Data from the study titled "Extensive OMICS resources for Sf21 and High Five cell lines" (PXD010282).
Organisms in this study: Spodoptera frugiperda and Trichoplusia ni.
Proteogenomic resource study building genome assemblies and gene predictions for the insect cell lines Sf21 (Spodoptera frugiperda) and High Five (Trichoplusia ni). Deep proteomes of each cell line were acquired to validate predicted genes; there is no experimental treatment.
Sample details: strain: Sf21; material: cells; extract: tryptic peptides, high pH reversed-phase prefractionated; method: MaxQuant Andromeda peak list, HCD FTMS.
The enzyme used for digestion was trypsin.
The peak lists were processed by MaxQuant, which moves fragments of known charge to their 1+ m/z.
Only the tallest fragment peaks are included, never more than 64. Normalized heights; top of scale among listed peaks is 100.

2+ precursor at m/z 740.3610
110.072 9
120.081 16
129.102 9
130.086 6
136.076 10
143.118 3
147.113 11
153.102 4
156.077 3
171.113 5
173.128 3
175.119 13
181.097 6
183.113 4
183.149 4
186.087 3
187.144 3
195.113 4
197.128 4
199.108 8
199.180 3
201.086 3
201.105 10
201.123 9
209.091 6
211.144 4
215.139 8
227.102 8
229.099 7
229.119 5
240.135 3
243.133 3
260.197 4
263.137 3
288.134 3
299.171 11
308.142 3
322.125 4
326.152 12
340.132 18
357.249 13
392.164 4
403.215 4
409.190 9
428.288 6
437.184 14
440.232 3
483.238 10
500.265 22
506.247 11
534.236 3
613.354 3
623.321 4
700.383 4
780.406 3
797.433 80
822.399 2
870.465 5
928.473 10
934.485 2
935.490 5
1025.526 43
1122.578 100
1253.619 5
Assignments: y1 175.119, y3 403.215, y4 500.265, y5 613.354, y6 700.383, y7 797.433, y8 928.473, y9 1025.526, y10 1122.578, y11 1253.619, b2 227.102, y4-NH3 483.238, y7-NH3 780.406, b2-H2O 209.091, b3-H2O 340.132, b4-H2O 437.184, b5-H2O 534.236, a2 199.108, int SL-CO 173.128, int SL-H2O 183.113, int LP-CO 183.149, int PP 195.113, int PM-CO 201.105, int SL 201.123, int LP 211.144, int PM 229.099, int PMP 326.152, int PPMPSL 623.321
Putative IDs:
#1 EPMPPMPSLPPMR (prob. 0.99)
Molecular formula: C65H106N16O17S3 | Monoisotopic mass: 1478.7084 Da | Precursor error: -0.6 ppm | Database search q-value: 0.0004 | Residues the ladder does not order: E1-P2, P11-M12